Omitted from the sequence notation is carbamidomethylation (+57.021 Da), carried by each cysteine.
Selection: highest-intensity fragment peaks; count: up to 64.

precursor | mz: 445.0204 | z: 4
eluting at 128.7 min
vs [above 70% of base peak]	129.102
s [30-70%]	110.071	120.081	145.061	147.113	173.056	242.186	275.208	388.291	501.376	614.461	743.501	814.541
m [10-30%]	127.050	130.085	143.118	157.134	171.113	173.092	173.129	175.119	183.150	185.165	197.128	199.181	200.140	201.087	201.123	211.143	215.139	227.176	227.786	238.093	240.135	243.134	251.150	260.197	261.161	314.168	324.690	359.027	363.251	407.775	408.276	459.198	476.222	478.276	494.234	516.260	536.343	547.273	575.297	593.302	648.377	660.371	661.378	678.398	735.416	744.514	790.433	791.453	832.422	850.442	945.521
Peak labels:
110.071  imm. H
129.102  y1-H2O
130.085  y1-NH3
143.118  internal IG-CO
145.061  a2
147.113  y1
171.113  internal IG
173.056  b2
173.092  internal AE-CO
173.129  internal SL-CO
199.181  internal IL-CO
201.087  internal AE
201.123  internal SL
215.139  internal EI-CO
227.176  internal IL
242.186  internal LK
243.134  internal EI
251.150  internal LH
275.208  y2
363.251  y6-H2O^2
388.291  y3
407.775  y7^2
408.276  y7^2 M+1
476.222  b5-H2O
494.234  b5
501.376  y4
536.343  y10^2
575.297  b6-H2O
593.302  b6
614.461  y5
743.501  y6
814.541  y7
850.442  b9
945.521  b10-H2O
Match: DGALHVIGSLAEILLKK
Estimated confidence: 99%
Calculated mass: 1776.0509 Da | Intensity explained: 66% | Cleavages seen: 12 of 16 | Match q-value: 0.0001 | Protein match: Importin-8 (Ipo8, Q7TMY7) | Protein positions: 431-447 | Species: Mus musculus | Precursor neutral mass: 1776.052 Da | Order not shown by the fragments: D1-G2, A3-H5, G8-S9

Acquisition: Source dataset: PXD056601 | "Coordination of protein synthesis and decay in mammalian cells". The sample derives from Mus musculus. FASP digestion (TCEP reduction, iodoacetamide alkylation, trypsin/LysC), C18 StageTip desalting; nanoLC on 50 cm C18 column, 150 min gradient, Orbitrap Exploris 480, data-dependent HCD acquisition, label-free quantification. The protease used was trypsin. Acquisition: HCD on Orbitrap Exploris 480.